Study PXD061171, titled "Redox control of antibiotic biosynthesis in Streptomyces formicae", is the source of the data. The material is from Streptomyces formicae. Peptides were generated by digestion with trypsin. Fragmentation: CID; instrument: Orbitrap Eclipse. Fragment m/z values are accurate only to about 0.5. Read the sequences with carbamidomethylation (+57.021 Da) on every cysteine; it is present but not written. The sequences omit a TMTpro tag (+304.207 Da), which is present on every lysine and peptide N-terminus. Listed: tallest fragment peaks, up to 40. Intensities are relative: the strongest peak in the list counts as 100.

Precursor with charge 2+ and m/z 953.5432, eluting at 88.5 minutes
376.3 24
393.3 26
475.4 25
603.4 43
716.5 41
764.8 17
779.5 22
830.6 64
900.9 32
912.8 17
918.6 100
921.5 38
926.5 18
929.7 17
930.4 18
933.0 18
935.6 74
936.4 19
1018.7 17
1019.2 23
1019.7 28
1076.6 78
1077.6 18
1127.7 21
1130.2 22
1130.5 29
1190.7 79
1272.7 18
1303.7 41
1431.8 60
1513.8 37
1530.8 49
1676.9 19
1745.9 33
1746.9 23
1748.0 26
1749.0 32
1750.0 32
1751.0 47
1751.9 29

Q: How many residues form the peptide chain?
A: Length: 15 residues.

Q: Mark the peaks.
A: {"393.3": "y3 +FAR", "779.5": "y7", "1076.6": "y10 +PSI", "1190.7": "y11 +N", "1303.7": "y12 +I", "1431.8": "y13 +Q", "1530.8": "y14 +V", "376.3": "b1 +A", "475.4": "b2 +V", "603.4": "b3 +Q", "716.5": "b4 +I", "830.6": "b5 +N", "1127.7": "b8 +PSI", "1513.8": "b12", "1077.6": "y10 iso1"}

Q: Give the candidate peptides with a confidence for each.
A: AVQINPSILSADFAR
ID confidence: secure, 99%